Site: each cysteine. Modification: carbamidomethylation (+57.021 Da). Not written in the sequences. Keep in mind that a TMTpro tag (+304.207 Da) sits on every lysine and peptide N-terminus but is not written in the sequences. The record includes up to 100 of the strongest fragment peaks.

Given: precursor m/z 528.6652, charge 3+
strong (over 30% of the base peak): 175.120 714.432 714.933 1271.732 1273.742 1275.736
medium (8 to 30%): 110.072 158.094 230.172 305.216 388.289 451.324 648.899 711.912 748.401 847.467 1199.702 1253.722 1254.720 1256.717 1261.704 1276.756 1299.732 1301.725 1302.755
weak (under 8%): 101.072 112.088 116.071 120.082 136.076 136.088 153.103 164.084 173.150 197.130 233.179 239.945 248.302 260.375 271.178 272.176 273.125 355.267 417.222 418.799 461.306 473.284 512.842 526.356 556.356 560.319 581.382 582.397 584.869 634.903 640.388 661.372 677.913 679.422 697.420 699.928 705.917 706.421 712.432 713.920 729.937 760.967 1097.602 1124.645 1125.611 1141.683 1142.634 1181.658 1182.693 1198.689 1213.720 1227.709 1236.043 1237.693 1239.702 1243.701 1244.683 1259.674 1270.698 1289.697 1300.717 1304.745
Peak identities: 175.120 (y1), 847.467 (y8), 748.401 (y7), 305.216 (whole tag), 158.094 (y1-NH3), 648.899 (b7^2), 584.869 (b6^2), 556.356 (b5^2), 112.088 (imm(R-NH3)), 661.372 (y6), 560.319 (y5), 101.072 (imm(Q)), 418.799 (b2^2), 512.842 (b4^2), 271.178 (y2-NH3), 640.388 (b7-NH3^2), 473.284 (y4)
Likeliest peptide: KVSTSGQIR (99%)
Formula: C56[13C]14H124N16[15N]4O20; Monoisotopic mass: 1582.9652 Da; Bond coverage: 8 of 8; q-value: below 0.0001; Taxon: Mus musculus; Measured neutral mass: 1582.974 Da

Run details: The biological material was derived from Mus musculus. Medial prefrontal cortex lysed in SDS buffer with protease inhibitors, reduced with DTT, alkylated with iodoacetamide, acetone precipitated, digested, TMT labelled; LC-MS/MS on Orbitrap Fusion Lumos. Experimental condition: material: medial prefrontal cortex. Digestion enzyme: trypsin. Measured on Orbitrap Fusion Lumos.